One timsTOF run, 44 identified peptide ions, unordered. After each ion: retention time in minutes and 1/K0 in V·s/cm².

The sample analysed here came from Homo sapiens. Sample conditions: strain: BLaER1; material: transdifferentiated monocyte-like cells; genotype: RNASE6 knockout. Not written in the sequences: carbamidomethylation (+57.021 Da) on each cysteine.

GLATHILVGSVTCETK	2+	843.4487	46.5	1.093
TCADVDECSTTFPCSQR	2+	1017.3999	33.3	1.116
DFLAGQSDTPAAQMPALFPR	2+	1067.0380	84.8	1.194
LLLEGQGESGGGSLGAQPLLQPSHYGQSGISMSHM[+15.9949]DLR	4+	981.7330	71.0	1.205
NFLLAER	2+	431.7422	53.1	0.776
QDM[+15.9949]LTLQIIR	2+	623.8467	58.0	0.938
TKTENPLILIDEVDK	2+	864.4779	70.9	1.085
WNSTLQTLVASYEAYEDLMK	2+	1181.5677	93.2	1.279
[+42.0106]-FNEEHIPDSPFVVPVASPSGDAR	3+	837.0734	80.9	0.948
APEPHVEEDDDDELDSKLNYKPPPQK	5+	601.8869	39.3	0.903
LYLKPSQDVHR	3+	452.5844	13.7	0.759
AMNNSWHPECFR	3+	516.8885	34.1	0.851
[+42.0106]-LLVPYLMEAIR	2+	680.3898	95.3	1.009
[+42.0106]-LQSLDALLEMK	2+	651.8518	88.7	0.964
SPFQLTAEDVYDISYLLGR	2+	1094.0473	93.9	1.229
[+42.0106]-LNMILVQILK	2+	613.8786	93.8	0.925
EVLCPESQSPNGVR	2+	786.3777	25.6	0.997
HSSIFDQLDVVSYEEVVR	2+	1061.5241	81.5	1.191
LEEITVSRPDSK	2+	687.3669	23.2	0.982
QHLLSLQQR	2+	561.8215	19.3	0.870
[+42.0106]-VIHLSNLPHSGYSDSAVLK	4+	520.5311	48.1	0.825
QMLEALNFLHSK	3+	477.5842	69.7	0.783
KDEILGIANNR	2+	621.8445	27.3	0.926
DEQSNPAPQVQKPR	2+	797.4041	10.4	1.010
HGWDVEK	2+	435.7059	9.6	0.810
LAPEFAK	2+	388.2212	19.5	0.774
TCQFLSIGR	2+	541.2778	46.6	0.852
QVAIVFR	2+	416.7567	38.7	0.797
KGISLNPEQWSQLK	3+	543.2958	63.5	0.801
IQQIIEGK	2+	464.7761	17.2	0.815
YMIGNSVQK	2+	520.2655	19.7	0.872
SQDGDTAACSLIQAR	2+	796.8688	37.5	1.006
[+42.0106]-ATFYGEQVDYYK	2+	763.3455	58.7	1.018
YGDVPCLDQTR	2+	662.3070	36.5	0.943
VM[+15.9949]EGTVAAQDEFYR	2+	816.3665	38.7	1.029
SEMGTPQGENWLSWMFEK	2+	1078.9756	90.2	1.196
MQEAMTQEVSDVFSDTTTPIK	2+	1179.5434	78.4	1.281
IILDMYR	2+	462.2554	59.2	0.803
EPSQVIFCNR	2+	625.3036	33.4	0.904
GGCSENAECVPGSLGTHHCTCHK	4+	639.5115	10.4	0.884
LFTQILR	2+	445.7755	52.9	0.792
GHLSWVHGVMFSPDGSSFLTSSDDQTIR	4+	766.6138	76.9	0.926
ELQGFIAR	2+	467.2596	36.1	0.822
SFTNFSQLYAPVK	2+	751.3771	69.8	1.003